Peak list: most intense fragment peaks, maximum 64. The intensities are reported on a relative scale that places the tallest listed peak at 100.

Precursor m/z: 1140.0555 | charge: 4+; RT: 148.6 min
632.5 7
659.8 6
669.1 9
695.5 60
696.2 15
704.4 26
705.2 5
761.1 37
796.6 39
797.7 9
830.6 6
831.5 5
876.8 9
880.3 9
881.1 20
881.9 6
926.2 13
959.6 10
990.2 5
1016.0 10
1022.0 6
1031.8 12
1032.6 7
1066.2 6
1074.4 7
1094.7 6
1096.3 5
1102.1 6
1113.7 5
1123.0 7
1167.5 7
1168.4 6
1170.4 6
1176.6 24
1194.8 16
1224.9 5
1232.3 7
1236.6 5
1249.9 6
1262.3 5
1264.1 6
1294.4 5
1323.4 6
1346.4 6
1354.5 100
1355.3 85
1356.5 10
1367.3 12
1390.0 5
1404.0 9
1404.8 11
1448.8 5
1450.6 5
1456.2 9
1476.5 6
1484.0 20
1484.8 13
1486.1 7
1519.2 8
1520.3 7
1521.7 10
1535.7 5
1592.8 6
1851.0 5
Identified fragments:
m/z 632.5: y6
m/z 1262.3: y23^2
m/z 1354.5: y25^2 +PS
m/z 1404.0: y26^2 +V
m/z 1484.0: y27^2 +C[Carbamidomethyl]
m/z 1519.2: y28^2 +A
m/z 830.6: b4
m/z 959.6: b5 +E
m/z 669.1: b8^2 +FET
m/z 761.1: b10^2 +AL
m/z 796.6: b11^2 +A
m/z 1851.0: b13 +C[Carbamidomethyl]V
m/z 926.2: b13^2
m/z 1367.3: b21^2
m/z 1236.6: y11-17
Likeliest peptide: [TMTpro]-NTYFEFETALAC[Carbamidomethyl]VPSPVDC[Carbamidomethyl]QVTDLAGNEYDLTGLSTVR, low, 60%
Neutral mass: 4556.193 Da

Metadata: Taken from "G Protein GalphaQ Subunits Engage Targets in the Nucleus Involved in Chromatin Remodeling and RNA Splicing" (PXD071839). Source species: Homo sapiens. The proteins underwent trypsin digestion. Precursors were fragmented using CID; instrument: Orbitrap Fusion. Fragments were measured at unit resolution, so match them within 0.5 m/z.